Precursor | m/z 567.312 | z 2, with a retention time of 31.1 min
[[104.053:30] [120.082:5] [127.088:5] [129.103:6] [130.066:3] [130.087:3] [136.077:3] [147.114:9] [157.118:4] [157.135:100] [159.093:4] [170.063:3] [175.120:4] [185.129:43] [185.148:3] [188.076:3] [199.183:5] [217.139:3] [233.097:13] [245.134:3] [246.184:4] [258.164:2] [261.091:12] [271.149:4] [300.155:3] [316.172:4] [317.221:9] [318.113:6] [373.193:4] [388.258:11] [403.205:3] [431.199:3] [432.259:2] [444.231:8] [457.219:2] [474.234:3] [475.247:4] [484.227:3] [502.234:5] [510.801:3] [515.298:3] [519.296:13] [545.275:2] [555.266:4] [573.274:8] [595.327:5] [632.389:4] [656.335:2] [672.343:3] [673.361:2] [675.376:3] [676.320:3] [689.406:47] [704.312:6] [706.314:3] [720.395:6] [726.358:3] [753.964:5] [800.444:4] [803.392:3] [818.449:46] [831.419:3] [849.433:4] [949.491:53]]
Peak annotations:
157.135	a2
949.491	y9
689.406	y7
818.449	y8
185.129	b2
104.053	immonium M
519.296	y5
233.097	int ME-CO
261.091	int ME
388.258	y4
147.114	y1
317.221	y3
129.103	y1-H2O
318.113	int MEG
502.234	b5
316.172	b3
475.247	y9 2+
246.184	y2
373.193	int GLMA
632.389	y6
800.444	y8-H2O
130.087	y1-NH3
484.227	b5-H2O
245.134	int IM
300.155	int EGL
217.139	int IM-CO
431.199	int IMEG
Top hit: AIMEGLMAAVK
Estimated confidence: 0.99
Elemental formula: C49H88N12O14S2
Calculated monoisotopic mass: 1132.5984 Da
Cleavages seen: 9 of 10

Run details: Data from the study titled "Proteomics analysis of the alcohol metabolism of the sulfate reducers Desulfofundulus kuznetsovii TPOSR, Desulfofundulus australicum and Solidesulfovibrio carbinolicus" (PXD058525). Digestion protease: trypsin. These are HCD spectra acquired on Orbitrap Exploris 480.